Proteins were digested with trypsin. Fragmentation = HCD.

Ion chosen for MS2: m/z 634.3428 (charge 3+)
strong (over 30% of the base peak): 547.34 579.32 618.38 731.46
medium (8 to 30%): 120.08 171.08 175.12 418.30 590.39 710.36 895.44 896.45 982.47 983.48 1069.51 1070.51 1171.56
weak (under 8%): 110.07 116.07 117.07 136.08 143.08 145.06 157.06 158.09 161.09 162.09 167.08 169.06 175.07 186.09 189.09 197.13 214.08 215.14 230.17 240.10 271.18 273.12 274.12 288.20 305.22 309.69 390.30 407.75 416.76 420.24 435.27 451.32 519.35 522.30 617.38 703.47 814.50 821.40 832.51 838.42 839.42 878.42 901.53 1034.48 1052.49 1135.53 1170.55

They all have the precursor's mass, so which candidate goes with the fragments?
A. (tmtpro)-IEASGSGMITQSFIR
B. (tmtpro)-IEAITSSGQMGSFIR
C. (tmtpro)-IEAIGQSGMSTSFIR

Option: B; peptide: (tmtpro)-IEAITSSGQMGSFIR. Match counts for b and y ions: 7 for A, 16 for B and 9 for C.

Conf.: almost certain, 99%
Peak annotations: int(SG-CO) (117.07), imm. F (120.08), int(SG) (145.06), int(SS-H2O) (157.06), y1-NH3+ (158.09), int(TS-CO) (161.09), int(TS-H2O) (171.08), int(SS) (175.07), y1+ (175.12), int(GQ) (186.09), int(TS) (189.09), int(IT-H2O) (197.13), int(IT) (215.14), y2-NH3+ (271.18), int(SGQ) (273.12), y2+ (288.20), tag ion (305.22), a1+ (390.30), b1+ (418.30), y3+ (435.27), a2+ (519.35), y4+ (522.30), b2+ (547.34), y5+ (579.32), a3+ (590.39), b3+ (618.38), a4+ (703.47), y6+ (710.36), b4+ (731.46), b5-H2O+ (814.50), y7-NH3+ (821.40), b5+ (832.51), y7+ (838.42), y7+ M+1 (839.42), y8-NH3+ (878.42), y8+ (895.44), b6-H2O+ (901.53), y9+ (982.47), y10+ (1069.51), y11+ (1170.55)